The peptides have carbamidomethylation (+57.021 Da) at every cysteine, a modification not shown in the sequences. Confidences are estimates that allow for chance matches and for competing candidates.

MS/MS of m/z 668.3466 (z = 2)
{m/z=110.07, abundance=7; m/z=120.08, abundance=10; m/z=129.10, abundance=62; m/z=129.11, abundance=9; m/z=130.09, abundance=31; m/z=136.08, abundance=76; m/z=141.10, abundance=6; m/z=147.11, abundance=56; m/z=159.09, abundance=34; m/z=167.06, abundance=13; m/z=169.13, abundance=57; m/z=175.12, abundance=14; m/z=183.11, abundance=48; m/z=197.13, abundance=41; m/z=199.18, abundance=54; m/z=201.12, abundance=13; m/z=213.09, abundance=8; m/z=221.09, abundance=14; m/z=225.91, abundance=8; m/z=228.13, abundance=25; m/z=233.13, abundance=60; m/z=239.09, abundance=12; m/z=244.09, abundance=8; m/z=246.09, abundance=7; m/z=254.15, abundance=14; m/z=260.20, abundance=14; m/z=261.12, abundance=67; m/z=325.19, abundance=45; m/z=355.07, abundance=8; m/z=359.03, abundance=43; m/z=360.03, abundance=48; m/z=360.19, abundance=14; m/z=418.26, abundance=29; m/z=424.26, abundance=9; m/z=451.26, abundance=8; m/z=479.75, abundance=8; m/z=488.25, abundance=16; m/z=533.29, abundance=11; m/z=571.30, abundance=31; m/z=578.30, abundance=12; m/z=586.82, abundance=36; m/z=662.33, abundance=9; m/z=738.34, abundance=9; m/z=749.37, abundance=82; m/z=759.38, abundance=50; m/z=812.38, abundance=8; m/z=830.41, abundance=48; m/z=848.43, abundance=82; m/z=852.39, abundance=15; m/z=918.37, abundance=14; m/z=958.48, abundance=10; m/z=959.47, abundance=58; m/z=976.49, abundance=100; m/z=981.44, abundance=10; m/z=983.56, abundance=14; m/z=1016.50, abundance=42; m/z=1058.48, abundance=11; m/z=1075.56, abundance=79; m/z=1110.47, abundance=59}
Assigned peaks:
147.11: y1+
260.20: y2+
418.26: y4+
533.29: y5+
662.33: y6+
749.37: y7+
848.43: y8+
976.49: y9+
1075.56: y10+
586.82: y11++
261.12: b2+
360.19: b3+
488.25: b4+
129.10: y1-H2O+
130.09: y1-NH3+
958.48: y9-H2O+
959.47: y9-NH3+
479.75: y9-H2O++
578.30: y11-NH3++
1058.48: b10-H2O+
233.13: a2+
169.13: int PV-CO
197.13: int PV
228.13: int VQ
325.19: int PVQ
424.26: int PVQV
136.08: Y immonium
Rank 1: YPVQVSEDGTIK
How sure: probable
PTMs: none; Formula: C59H94N14O21; Error: +5.1 ppm; Explained intensity: 62%; Backbone bonds with an ion: 10 of 11; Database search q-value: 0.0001; Taxon: Solanum lycopersicum; Precursor neutral mass: 1334.679 Da; Residues whose order the peaks leave open: G9-T10

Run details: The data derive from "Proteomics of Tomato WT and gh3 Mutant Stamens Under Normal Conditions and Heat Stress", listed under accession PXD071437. The sample was taken from Solanum lycopersicum. The sample: strain: Micro-Tom; material: stamens from 10 mm floral buds. The enzyme used for digestion was trypsin. Data acquired on Q Exactive.